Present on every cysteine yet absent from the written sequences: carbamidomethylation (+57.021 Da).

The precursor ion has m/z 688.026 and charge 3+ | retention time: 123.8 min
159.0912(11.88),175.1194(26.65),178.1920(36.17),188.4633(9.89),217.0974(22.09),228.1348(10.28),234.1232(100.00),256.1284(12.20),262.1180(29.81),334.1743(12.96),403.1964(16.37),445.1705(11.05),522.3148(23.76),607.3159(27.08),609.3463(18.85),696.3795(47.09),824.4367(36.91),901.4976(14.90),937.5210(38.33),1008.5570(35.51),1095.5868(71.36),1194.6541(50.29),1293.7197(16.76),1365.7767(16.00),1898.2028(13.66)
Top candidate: NFSSVYAVVSALQSSPIHR
Confidence: firm
Elemental formula: C92H144N26O28; Theoretical neutral mass: 2061.0643 Da; Protein's organism: Homo sapiens; Order not shown by the fragments: N1-F2, S3-A7, P16-H18
Identified fragments: y1 175.1194, y4 522.3148, y5 609.3463, y6 696.3795, y7 824.4367, y8 937.5210, y9 1008.5570, y10 1095.5868, y11 1194.6541, y12 1293.7197, b2 262.1180, a2 234.1232, VYA internal 334.1743

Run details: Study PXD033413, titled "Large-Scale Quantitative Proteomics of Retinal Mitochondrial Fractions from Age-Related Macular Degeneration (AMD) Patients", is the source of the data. This sample is of Homo sapiens origin. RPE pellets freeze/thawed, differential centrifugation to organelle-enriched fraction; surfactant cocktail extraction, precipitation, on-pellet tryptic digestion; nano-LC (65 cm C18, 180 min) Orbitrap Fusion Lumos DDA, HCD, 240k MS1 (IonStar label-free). Sample details: material: retinal pigment epithelium, organelle-enriched fraction; clinical group: early AMD (Minnesota Grading System stage 2). Protease for the digest: trypsin. Source instrument: Orbitrap Fusion Lumos.